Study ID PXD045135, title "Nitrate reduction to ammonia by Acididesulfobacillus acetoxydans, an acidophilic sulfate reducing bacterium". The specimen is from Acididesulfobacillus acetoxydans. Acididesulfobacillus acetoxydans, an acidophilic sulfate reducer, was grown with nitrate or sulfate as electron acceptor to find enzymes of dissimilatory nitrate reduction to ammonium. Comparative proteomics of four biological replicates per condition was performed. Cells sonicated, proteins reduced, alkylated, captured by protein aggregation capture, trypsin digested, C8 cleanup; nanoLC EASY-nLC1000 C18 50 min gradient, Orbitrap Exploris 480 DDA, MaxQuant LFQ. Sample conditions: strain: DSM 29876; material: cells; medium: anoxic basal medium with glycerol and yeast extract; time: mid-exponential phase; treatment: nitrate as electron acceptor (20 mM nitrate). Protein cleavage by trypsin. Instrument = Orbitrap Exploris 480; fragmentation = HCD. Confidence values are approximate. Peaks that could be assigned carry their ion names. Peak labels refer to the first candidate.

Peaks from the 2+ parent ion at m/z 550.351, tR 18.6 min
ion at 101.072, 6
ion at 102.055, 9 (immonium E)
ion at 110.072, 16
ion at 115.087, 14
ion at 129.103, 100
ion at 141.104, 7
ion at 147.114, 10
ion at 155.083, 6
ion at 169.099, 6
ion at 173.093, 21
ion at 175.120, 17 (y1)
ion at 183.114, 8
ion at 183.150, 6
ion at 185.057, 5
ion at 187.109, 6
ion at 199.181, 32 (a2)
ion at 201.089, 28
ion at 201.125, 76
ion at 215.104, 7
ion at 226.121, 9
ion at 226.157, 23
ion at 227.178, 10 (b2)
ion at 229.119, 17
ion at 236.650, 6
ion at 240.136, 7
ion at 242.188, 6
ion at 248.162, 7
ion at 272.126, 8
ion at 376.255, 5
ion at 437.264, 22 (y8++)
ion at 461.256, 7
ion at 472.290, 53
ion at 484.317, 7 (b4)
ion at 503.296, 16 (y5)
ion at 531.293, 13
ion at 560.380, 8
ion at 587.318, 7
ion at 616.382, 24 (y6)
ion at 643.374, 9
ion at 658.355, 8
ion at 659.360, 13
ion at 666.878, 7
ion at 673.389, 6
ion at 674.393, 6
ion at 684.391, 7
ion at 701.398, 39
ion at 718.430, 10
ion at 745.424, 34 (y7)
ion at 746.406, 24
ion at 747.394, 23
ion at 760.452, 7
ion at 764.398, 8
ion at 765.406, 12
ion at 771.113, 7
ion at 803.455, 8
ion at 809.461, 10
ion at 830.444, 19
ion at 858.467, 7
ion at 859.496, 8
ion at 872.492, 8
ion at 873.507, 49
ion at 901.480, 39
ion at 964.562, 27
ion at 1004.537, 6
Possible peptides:
1. LLKEIGSLAR: 99%
Chemical formula: C49H90N14O14
Theoretical neutral mass: 1098.6761 Da
Bonds covered: 5 of 9
Source protein: GTPase Era (era, A0A8S0W5U0)
Location: 255-264
Probable second peptide in the scan: EVLHIGDPQADPTVR/3 at m/z 549.62, with b2 229.119, y4 472.290, y5 587.318, y6 658.355, b7 764.398